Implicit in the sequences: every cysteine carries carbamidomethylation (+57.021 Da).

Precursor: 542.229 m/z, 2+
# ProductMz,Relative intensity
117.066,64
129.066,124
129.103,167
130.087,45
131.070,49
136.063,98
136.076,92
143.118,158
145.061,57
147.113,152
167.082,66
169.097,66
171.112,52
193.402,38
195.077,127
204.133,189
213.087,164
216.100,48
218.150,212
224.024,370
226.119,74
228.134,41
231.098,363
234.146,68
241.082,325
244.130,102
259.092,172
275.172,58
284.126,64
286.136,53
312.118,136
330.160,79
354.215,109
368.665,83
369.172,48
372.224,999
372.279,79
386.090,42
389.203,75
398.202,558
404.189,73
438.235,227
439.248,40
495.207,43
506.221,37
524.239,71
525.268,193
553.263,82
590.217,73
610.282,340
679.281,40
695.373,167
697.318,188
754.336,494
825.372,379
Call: EEAGSGDGYAK
P(correct): 0.90
Modified residues: none
Molecular formula: C44H66N12O20
Calculated monoisotopic mass: 1082.4516 Da
Explained intensity: 46%
Backbone bonds with an ion: 8 of 10
Protein: NAD(P) transhydrogenase subunit alpha (pntA, P07001)
Taxon: Escherichia coli
Observed mass: 1082.443 Da
Residues the ladder does not order: G8-Y9
Explained peaks: y8 at 754.34, y9 at 825.37, a2 at 231.10, y6 at 610.28, b2-H2O at 241.08, y4 at 438.24, y2 at 218.15, y7 at 697.32, b2 at 259.09, y1-H2O at 129.10, y1 at 147.11, b3-H2O at 312.12, int AG at 129.07, imm. Y at 136.08, y8-H2O(2+) at 368.67, y5 at 553.26, y9-H2O(2+) at 404.19, int GS-CO at 117.07, int GS at 145.06, int AGS at 216.10, y1-NH3 at 130.09

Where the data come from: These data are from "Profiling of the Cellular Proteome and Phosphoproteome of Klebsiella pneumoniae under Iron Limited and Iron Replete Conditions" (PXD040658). Taxonomy: Escherichia coli. The study profiles the total proteome and phosphoproteome of Klebsiella pneumoniae grown in iron-limited versus iron-replete M9 minimal medium to understand responses to nutrient limitation. Cultures were grown in quadruplicate, and phosphopeptides were enriched from digested cell lysates. The sample: strain: ATCC 700721; material: cells; treatment: iron replete (10 µM FeSO4); medium: M9 minimal medium; extract: phosphopeptide enrichment (TiO2). Proteins were cut into peptides with trypsin. Setup: Orbitrap Exploris 240, HCD.